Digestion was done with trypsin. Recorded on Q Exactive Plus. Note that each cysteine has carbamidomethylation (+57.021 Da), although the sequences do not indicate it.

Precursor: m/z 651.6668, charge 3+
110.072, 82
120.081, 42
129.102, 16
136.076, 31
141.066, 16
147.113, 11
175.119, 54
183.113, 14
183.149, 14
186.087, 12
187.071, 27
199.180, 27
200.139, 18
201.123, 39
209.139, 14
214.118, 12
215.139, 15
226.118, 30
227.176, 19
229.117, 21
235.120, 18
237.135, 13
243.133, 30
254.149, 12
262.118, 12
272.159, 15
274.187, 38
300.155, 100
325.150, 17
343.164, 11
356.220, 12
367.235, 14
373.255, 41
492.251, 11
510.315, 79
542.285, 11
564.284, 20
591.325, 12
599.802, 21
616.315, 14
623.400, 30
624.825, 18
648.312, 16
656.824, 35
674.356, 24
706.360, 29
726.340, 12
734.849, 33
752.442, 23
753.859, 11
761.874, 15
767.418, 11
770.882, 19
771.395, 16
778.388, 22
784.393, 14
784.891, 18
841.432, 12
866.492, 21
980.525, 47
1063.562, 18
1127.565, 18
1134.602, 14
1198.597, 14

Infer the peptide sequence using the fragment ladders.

Precursor m/z 651.6668 at 3+ works out to 1951.979 Da neutral mass.

For the y series, read from the C-terminus and start from water plus a proton (19.018):
y1 175.119: +156.101 = R
y2 274.187: +99.068 = V
y3 373.255: +99.068 = V
y4 510.315: +137.060 = H
y5 623.400: +113.085 = L/I
y6 752.442: +129.042 = E
y8 980.525: +228.083 = maybe M + P, or N + N; order not shown
y9 1127.565: +147.040 = M(+15.99)
y10 1198.597: +71.032 = A
Subtract the last y ion from the whole peptide (MH+): 754.39 = a stretch of undetermined residues

b fragments, read from the N-terminus, starting with one proton (1.007):
b? 187.071: +186.064 = maybe W, or A + D, or E + G; order not shown
b? 300.155: +113.084 = L/I
b? 542.285: +242.130 = maybe E + L/I, or K + N; order not shown

Joining the ladders at b 542.285 and y 1198.597: 213.11 = maybe G + R, or N + V; order not shown

The steps fix [186.064]L[242.130][213.11]AM[+15.9949][228.083]ELHVVR, where a mass stands for residues that they leave open. L = Leu or Ile.

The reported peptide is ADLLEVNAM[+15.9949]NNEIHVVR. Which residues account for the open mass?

186.064 = AD (calculated 186.064)
242.130 = LE (calculated 242.127)
213.11 = VN (calculated 213.111)
228.083 = NN (calculated 228.086)
Total: 1951.979 Da calculated, 1951.979 Da from the precursor.

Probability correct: 99%
Matched peaks: y1 = 175.119 | y2 = 274.187 | y3 = 373.255 | y4 = 510.315 | y5 = 623.400 | y6 = 752.442 | y8 = 980.525 | y9 = 1127.565 | y9++ = 564.284 | y10 = 1198.597 | y10++ = 599.802 | y11++ = 656.824 | y12++ = 706.360 | y13++ = 770.882 | b2 = 187.071 | b3 = 300.155 | b5 = 542.285 | y9-CH4SO = 1063.562 | y10-CH4SO = 1134.602 | y11-CH4SO++ = 624.825 | y11-NH3++ = 648.312 | y12-CH4SO++ = 674.356 | y13-H2O++ = 761.874 | a3 = 272.159 | int(NA) = 186.087 | int(LL-CO) = 199.180 | int(DL-CO) = 201.123 | int(HV-CO) = 209.139 | int(VN) = 214.118 | int(LE-CO) = 215.139 | int(LL) = 227.176 | int(DL) = 229.117 | int(HV) = 237.135 | int(LE) = 243.133 | int(EVN-H2O) = 325.150 | int(EVN) = 343.164 | int(LLE) = 356.220 | immonium H = 110.072